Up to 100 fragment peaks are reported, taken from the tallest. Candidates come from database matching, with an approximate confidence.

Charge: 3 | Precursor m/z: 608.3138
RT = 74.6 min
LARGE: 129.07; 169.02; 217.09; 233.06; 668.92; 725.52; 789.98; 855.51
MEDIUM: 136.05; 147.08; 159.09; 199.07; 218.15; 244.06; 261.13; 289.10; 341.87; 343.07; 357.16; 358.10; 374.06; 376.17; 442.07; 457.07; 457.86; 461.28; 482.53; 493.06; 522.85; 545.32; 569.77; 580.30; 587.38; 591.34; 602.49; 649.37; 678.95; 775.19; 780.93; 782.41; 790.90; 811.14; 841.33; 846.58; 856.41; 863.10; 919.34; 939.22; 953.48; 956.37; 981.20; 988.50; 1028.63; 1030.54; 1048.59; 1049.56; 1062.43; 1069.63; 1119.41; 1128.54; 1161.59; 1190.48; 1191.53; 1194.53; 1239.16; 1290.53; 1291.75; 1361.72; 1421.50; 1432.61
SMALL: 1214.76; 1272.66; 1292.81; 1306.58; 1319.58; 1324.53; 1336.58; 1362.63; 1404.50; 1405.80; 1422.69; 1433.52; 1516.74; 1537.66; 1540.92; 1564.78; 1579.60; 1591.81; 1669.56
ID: LMELYERLEELDAAK
Confidence: 0.99
PTMs: none; Explained intensity: 42%; Bond coverage: 10 of 14; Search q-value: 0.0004
Peak labels: 129.07 y1-H2O, 136.05 imm(Y), 147.08 y1, 217.09 a2, 289.10 y3, 374.06 b3, 522.85 y9(2+), 580.30 b9-H2O(2+), 587.38 y10(2+), 602.49 parent-H2O(3+), 668.92 y11(2+), 725.52 y12(2+), 775.19 y7, 780.93 y13-H2O(2+), 789.98 y13(2+), 846.58 y14-H2O(2+), 855.51 y14(2+), 1030.54 b8-H2O, 1048.59 b8, 1306.58 b10, 1319.58 y11-NH3, 1336.58 y11, 1432.61 y12-NH3, 1433.52 y12-NH3 isotope, 1516.74 b12-H2O

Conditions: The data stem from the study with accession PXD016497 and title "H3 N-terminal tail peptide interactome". Organism: Xenopus laevis. Streptavidin beads carrying biotinylated H3.3 tail peptides incubated with interphase or mitotic egg extracts, washed, on-bead trypsin/LysC digestion, C18 StageTip desalting; RSLCnano nanoLC coupled to an Orbitrap Fusion Tribrid; Sequest HF search (Proteome Discoverer). Recorded for this sample: material: egg extract; extract: biotinylated H3.3 N-terminal tail peptide pull-down, streptavidin beads. Proteolysis was carried out with trypsin. Fragmented using HCD. Fragment masses are of low resolution, good to about 0.5 m/z.